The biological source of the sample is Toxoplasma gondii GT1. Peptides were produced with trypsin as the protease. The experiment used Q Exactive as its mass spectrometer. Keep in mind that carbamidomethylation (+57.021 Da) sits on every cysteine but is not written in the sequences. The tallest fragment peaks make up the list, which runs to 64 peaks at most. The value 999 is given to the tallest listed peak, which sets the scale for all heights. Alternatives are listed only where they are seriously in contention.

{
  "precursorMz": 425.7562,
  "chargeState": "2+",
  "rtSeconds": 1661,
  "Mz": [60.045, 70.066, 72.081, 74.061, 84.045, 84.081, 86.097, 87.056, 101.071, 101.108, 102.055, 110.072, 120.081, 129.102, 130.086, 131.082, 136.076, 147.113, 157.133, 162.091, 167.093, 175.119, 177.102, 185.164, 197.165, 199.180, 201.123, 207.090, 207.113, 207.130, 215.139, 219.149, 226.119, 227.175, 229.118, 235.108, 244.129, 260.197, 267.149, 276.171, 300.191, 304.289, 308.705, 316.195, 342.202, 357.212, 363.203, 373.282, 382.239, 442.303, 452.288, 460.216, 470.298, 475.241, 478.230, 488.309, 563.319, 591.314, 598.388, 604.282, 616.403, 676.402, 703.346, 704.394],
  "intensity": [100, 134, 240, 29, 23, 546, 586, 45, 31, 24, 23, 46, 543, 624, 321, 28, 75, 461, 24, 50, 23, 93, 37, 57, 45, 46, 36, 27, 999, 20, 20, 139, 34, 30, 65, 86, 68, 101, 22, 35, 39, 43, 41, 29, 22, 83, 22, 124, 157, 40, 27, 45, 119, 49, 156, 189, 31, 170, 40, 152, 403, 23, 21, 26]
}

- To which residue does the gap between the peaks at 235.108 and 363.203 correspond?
  Subtraction gives 128.095, which matches the residue mass of lysine (K) (128.095).

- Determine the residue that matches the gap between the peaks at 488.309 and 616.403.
  The separation is 128.094, consistent with lysine (K) at residue mass 128.095.

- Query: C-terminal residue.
  K, that is, lysine.

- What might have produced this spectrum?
  SFKDLLK [0.99]

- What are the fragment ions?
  {"a2": 207.11, "y1-H2O": 129.10, "imm L/I": 86.10, "imm K-NH3": 84.08, "imm F": 120.08, "y1": 147.11, "y5": 616.40, "y1-NH3": 130.09, "y4": 488.31, "b5": 591.31, "y6²⁺": 382.24, "b4": 478.23, "y3": 373.28, "y4-H2O": 470.30, "y2": 260.20, "a1": 60.05, "b2": 235.11, "KDL internal": 357.21, "KD internal": 244.13, "DL internal": 229.12, "LL-CO internal": 199.18, "b4-H2O": 460.22, "y5²⁺": 308.71, "y5-H2O": 598.39, "y5-NH3²⁺": 300.19, "DL-CO internal": 201.12, "FK internal": 276.17, "a5": 563.32, "LL internal": 227.18, "b6": 704.39, "imm K": 101.11, "a6": 676.40, "DLL internal": 342.20, "b3": 363.20}

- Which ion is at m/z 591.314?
  The peak at m/z 591.314 is the ion b5, which here means the first 5 residues (SFKDL), charge 1+.

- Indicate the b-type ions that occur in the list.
  b2, b3, b4, b5 and b6.

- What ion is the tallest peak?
  The ion observed at m/z 207.113 is a2. It represents the first 2 residues (SF), charge 1+, minus CO.